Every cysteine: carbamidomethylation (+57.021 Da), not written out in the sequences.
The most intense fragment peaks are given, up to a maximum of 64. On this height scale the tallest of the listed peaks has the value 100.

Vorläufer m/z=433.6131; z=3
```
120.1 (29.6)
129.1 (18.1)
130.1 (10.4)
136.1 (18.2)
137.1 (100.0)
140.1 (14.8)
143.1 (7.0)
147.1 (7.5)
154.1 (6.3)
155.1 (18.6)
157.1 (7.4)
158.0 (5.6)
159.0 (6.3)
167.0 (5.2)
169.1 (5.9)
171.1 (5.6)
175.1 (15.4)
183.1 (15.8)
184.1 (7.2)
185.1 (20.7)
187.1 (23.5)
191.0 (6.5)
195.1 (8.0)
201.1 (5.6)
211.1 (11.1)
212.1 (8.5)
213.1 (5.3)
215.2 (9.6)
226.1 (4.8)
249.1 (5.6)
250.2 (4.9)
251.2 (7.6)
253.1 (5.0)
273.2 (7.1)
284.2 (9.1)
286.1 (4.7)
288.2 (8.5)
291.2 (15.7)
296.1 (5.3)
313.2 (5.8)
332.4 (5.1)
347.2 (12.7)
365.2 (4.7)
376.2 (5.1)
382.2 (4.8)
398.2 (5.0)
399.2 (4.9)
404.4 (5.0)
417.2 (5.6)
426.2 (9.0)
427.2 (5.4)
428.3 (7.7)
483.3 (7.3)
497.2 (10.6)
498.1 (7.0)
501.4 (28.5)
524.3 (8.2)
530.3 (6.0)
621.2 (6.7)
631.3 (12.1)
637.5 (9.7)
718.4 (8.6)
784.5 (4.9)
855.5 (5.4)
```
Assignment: QTTLAFK[Label:13C(6)15N(2)]PIK[Label:13C(6)15N(2)]K[Label:13C(6)15N(2)] [very strong, 99%]
Mods: a heavy SILAC label on K7, a heavy SILAC label on K10 and a heavy SILAC label on K11 | Chemical formula: C42[13C]18H103N9[15N]6O15 | Precursor mass error: -0.7 ppm | Bonds covered: 7 of 10 | From protein: DNA topoisomerase 2-alpha (TOP2A, P11388) | Residues: 1277-1287 | Measured neutral mass: 1297.817 Da
What each peak is: 120.1 immonium F, 137.1 y1-H2O, 155.1 y1, 291.2 y2, 313.2 b3-H2O, 404.4 y3, 426.2 b4-H2O, 428.3 y7^2, 497.2 b5-H2O, 501.4 y4, 637.5 y5, 784.5 y6, 855.5 y7

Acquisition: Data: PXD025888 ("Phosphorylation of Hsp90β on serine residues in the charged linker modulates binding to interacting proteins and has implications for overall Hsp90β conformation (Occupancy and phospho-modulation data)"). Origin (species): Homo sapiens. Mass spectrometer: Orbitrap Fusion. The fragment scans are low resolution (about ±0.5 m/z).